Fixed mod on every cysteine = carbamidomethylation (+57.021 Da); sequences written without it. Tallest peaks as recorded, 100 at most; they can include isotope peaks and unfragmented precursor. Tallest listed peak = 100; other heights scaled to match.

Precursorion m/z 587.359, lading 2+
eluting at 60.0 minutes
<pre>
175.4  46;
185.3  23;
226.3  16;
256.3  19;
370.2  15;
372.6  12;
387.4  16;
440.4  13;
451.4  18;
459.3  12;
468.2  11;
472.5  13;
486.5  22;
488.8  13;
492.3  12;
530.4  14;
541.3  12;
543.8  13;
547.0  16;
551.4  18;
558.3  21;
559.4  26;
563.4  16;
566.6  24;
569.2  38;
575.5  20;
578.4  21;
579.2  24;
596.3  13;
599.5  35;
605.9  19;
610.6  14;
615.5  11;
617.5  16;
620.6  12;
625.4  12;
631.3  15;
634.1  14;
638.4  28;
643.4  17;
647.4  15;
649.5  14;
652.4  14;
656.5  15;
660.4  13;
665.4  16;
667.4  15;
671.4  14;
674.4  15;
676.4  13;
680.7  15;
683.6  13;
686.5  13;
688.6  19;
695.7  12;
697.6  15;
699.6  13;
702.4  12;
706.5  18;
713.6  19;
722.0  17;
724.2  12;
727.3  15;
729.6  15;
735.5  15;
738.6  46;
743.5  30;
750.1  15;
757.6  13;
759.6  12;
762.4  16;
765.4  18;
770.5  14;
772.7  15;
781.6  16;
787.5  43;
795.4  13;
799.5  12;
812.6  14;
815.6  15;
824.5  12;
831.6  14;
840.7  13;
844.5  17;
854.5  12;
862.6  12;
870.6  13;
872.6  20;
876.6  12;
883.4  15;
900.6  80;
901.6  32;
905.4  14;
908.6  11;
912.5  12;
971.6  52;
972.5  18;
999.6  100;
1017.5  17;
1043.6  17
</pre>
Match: (ac)-AAAYRLVLVR
Reliability: confident, 99%
Modified residues: acetylation on the N-terminus; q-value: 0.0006; Source protein: Phosphoglycerate mutase (PGAM1, A0ABM5G2C5); Protein's organism: Pogona vitticeps; Order not fixed by the main ion series: A1-A2, Y4-R5
Marked peaks: y1 = 175.4 | b2 = 185.3 | b3 = 256.3 | y3 = 387.4 | y4 = 486.5 | b5 = 575.5 | parent-H2O 2+ = 578.4 | y5 = 599.5 | b6-NH3 = 671.4 | b6 = 688.6 | b7 = 787.5 | b8 = 900.6 | b8 iso1 = 901.6 | b9 = 999.6

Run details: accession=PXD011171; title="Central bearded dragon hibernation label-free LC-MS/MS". The sample was obtained from Pogona vitticeps. Digestion protease: trypsin. MS/MS acquired on Orbitrap Fusion Lumos. Fragment masses are of low resolution, good to about 0.5 m/z.